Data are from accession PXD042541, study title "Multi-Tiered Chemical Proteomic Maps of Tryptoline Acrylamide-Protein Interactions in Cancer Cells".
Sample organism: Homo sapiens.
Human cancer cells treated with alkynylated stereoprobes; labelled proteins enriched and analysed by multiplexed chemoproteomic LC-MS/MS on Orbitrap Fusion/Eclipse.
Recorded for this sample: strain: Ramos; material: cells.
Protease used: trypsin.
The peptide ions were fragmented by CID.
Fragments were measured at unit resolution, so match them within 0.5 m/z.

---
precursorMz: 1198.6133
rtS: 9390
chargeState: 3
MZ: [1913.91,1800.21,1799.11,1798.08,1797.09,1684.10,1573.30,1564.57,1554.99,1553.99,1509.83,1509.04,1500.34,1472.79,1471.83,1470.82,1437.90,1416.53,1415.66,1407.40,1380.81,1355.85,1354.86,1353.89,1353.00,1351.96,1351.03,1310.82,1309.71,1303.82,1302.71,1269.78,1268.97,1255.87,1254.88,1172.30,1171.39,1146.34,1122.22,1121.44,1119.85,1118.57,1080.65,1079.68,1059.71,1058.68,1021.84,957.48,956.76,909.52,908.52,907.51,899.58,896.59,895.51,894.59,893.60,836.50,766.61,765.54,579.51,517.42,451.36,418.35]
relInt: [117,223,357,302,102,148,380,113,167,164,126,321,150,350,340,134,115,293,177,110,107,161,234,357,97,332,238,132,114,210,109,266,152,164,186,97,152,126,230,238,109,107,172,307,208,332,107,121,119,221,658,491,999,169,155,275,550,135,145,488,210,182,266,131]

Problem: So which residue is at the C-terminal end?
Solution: Residue: lysine (K).

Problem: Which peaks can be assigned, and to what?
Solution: y1 at 451.36; y2 at 579.51; y3 at 765.54; y4 at 836.50; y5 at 893.60; y6 at 1079.68; y8 at 1309.71; y9 at 1437.90; y13^2 at 956.76; y16^2 at 1121.44; y19^2 at 1268.97; b6 at 1058.68; b8 at 1254.88; b9 at 1353.89; b11 at 1553.99; b13 at 1798.08; b15^2 at 1021.84; b20^2 at 1351.03; b22^2 at 1415.66; y3 M+1 at 766.61; y5 M+1 at 894.59; b6 M+1 at 1059.71; y6 M+1 at 1080.65; b8 M+1 at 1255.87; b9 M+1 at 1354.86; b11 M+1 at 1554.99; b13 M+1 at 1799.11

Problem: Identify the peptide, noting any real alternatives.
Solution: SFIK(tmtpro)DYPVVSIEDPFDQDDWGAWQK(tmtpro) (0.99)

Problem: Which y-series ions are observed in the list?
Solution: y1, y2, y3, y4, y5, y6, y8, y9, y13, y16 and y19.

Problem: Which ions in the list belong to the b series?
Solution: b6, b8, b9, b11, b13, b15, b20 and b22.